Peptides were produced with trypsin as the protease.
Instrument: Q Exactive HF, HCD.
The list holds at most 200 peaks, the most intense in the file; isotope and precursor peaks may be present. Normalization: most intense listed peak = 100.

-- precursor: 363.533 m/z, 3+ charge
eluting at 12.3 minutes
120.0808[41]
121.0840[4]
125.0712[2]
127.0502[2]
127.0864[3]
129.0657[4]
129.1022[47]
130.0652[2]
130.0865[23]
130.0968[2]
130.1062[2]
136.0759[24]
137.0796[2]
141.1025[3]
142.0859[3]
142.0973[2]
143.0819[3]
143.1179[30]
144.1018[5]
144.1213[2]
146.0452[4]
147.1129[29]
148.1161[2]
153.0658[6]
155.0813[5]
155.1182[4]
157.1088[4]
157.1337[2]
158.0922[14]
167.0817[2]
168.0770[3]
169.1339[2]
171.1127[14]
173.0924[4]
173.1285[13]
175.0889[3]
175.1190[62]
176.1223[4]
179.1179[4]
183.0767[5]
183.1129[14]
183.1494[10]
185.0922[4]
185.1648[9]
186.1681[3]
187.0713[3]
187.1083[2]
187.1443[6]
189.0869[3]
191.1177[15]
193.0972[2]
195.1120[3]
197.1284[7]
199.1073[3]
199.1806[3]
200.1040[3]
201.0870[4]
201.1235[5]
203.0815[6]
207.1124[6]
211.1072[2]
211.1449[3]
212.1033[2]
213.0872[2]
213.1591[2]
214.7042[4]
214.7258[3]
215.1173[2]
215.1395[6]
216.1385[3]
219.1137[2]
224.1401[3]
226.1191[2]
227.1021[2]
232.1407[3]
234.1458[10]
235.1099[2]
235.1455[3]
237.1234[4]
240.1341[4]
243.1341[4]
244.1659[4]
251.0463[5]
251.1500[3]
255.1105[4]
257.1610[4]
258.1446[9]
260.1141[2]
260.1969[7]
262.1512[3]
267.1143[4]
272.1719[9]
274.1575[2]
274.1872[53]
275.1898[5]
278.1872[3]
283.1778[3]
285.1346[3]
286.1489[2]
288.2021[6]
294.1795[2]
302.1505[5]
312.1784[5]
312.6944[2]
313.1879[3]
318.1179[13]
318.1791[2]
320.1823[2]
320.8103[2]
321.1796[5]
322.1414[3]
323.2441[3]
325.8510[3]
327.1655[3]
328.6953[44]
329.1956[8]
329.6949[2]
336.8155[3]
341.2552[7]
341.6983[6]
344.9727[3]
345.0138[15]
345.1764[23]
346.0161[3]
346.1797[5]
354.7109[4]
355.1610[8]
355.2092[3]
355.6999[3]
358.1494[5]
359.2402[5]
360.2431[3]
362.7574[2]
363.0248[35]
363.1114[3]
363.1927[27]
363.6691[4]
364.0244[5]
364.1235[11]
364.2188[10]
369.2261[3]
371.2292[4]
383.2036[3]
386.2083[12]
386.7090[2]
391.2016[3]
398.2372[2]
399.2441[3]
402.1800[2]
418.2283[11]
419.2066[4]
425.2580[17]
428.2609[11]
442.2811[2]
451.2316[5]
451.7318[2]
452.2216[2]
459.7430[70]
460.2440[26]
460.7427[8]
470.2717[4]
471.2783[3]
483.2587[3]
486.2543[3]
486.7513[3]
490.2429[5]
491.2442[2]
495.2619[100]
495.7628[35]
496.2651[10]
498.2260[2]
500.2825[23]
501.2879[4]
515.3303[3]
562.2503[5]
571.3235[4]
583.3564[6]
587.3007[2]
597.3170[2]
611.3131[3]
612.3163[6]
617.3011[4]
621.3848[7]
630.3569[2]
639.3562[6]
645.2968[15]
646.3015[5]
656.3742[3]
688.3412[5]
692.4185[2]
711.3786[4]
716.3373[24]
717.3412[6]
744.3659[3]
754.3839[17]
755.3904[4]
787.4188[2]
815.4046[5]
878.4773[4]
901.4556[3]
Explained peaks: 495.2619: y8^2, 459.7430: y7^2, 175.1190: y1, 274.1872: y2, 328.6953: y5^2, 120.0808: immonium F, 495.7628: y8^2 13C, 143.1179: a2, 460.2440: y7^2 13C, 500.2825: y4, 754.3839: y6-NH3, 191.1177: int. AF-CO, 158.0922: y1-NH3, 171.1127: b2, 386.2083: y6^2, 496.2651: y8^2 13C2, 329.1956: y5^2 13C, 460.7427: y7^2 13C2, 639.3562: y5-NH3, 490.2429: int. AFDR, 451.2316: y7-NH3^2, 275.1898: y2 13C, 815.4046: b7, 176.1223: y1 13C, 419.2066: int. FDR, 755.3904: y6-NH3 13C, 257.1610: y2-NH3, 501.2879: y4 13C, 157.1088: y1-H2O, 121.0840: immonium F 13C, 483.2587: y4-NH3, 486.7513: y8-NH3^2, 199.1073: int. PE-CO, 486.2543: y8-H2O^2, 383.2036: int. RPE, 901.4556: y7-NH3, 219.1137: int. AF, 318.1791: b3, 386.7090: y6^2 13C, 451.7318: y7-NH3^2 13C, 320.1823: y5-NH3^2, 144.1213: a2 13C, 491.2442: int. AFDR 13C, 329.6949: y5^2 13C2, 227.1021: int. PE
Shortlist:
1. VAFDRPEVR - very strong
PTMs: none
Chemical formula: C48H77N15O14
Monoisotopic mass: 1087.5774 Da
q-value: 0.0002
Residues whose order the peaks leave open: P6-E7